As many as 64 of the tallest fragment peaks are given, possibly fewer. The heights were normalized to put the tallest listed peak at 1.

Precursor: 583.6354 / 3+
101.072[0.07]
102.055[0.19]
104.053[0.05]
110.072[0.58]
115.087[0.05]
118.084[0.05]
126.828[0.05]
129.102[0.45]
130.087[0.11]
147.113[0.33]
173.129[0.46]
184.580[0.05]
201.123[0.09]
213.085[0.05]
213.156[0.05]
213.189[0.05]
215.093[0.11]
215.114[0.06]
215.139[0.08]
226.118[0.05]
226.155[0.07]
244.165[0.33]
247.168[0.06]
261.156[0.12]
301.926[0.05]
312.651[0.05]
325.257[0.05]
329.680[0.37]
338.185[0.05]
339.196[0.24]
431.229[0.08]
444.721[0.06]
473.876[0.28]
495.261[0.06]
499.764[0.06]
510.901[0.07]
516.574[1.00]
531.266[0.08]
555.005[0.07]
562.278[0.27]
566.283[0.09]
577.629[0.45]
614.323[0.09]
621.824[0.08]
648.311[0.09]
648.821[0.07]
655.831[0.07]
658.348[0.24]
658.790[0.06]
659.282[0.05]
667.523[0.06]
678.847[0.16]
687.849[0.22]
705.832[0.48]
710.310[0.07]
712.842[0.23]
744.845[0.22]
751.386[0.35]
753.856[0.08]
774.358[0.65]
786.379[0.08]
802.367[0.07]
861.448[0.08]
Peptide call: ITRNEHHTALSNMPK, 0.99
PTMs: none | Calculated mass: 1747.8788 Da | Bonds covered: 7 of 14 | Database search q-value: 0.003 | Protein: Leucyl-cystinyl aminopeptidase (Lnpep, Q8C129) | Taxon: Mus musculus | Neutral mass: 1747.884 Da
Annotation: {"imm E": 102.06, "imm M": 104.05, "imm H": 110.07, "y1-H2O": 129.10, "y1-NH3": 130.09, "y1": 147.11, "b2": 215.14, "y2-H2O": 226.16, "y2": 244.17, "y8++": 431.23, "b7++": 444.72, "y9++": 499.76, "p-H2O+++": 577.63, "b5": 614.32, "b11-H2O++": 621.82, "b12-H2O++": 678.85, "b12++": 687.85, "b13-NH3++": 744.85, "b6": 751.39, "y8": 861.45}

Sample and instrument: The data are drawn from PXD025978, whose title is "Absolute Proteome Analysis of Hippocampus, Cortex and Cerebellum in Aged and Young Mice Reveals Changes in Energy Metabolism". Sampled organism(s): Mus musculus. Conditions of this sample: strain: C57BL/10J; extract: SDS lysate, MED FASP LysC and trypsin digest. The digestion used trypsin. The instrument in this experiment was Q Exactive HF; ions were fragmented by HCD.